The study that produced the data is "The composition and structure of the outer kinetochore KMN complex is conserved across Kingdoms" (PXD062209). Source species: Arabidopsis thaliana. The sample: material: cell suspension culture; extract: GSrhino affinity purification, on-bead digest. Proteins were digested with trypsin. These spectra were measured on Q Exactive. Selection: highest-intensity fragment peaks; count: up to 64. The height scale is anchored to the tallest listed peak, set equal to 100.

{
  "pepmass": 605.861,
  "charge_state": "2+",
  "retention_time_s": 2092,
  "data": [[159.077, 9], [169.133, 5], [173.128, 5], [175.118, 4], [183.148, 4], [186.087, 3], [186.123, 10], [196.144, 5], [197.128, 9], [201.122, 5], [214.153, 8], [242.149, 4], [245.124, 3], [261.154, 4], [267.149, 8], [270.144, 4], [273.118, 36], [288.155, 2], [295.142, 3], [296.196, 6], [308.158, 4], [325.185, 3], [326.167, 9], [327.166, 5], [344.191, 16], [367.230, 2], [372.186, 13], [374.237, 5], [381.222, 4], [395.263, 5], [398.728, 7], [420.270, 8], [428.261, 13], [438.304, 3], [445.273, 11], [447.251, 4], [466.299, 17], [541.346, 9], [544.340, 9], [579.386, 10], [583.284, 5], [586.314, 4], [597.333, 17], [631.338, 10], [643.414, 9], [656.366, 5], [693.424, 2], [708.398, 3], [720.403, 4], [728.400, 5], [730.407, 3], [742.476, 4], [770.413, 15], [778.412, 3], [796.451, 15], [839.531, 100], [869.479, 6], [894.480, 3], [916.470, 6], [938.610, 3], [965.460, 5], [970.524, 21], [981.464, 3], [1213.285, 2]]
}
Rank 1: SANVPVVVAINK (secure, 99%)
Modified residues: none
Elemental formula: C54H95N15O16
Order not fixed by the main ion series: S1-A2, N11-K12
Matched peaks:
ion	m/z
b2	159.077
a3	245.124
y2	261.154
b3	273.118
internal-VPV	296.196
a4	344.191
b4	372.186
y3	374.237
internal-VPVV	395.263
y8 2+	420.270
y4	445.273
internal-PVVVA	466.299
y5	544.340
internal-PVVVAI	579.386
y6	643.414
y7	742.476
y8	839.531
y9	938.610